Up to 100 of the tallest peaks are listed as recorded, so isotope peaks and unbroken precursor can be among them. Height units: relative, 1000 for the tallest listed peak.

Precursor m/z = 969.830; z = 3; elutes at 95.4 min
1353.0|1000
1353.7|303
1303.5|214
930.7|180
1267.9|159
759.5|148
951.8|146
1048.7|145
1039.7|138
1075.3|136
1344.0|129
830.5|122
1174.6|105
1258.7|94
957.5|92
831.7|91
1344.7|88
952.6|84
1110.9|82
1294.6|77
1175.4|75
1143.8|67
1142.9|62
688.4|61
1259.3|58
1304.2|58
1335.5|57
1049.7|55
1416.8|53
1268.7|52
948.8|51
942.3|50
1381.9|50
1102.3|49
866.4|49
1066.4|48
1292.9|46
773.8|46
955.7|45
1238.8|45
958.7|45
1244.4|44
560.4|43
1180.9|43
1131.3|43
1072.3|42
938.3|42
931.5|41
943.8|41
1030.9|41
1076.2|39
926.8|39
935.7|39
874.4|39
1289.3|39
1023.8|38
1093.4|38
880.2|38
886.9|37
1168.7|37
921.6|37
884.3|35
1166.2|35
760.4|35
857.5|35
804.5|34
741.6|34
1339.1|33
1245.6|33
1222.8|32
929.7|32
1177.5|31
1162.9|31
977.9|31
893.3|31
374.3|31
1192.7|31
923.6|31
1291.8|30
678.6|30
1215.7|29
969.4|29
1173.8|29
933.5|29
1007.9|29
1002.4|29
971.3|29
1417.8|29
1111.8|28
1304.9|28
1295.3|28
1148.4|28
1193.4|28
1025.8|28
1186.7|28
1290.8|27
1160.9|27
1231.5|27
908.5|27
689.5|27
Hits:
1. KAGIENVSEFDIIEANEAFAAQSVAVGK (very high)
Theoretical neutral mass: 2906.4662 Da
Observed mass: 2906.468 Da
Order not fixed by the main ion series: K1-I13, E14-A15, A18-F19, S23-V24, A25-V26, G27-K28
Matched peaks: 374.3 y4; 560.4 y6; 688.4 y7; 689.5 y7 isotope; 759.5 y8; 760.4 y8 isotope; 830.5 y9; 930.7 b17++; 1039.7 b19++; 1048.7 y11; 1049.7 y11 isotope; 1075.3 b20++; 1110.9 b21++; 1174.6 b22++; 1177.5 y12; 1258.7 b24-H2O++; 1267.9 b24++; 1291.8 y13; 1303.5 b25++ or b12; 1344.0 b26-H2O++ or b26-NH3++; 1353.0 b26++; 1416.8 b13; 1417.8 b13 isotope

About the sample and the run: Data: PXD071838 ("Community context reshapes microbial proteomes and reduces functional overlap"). Cleaved with trypsin. For these spectra the fragmentation method was CID. Low-resolution MS/MS; allow 0.5 m/z on fragment masses.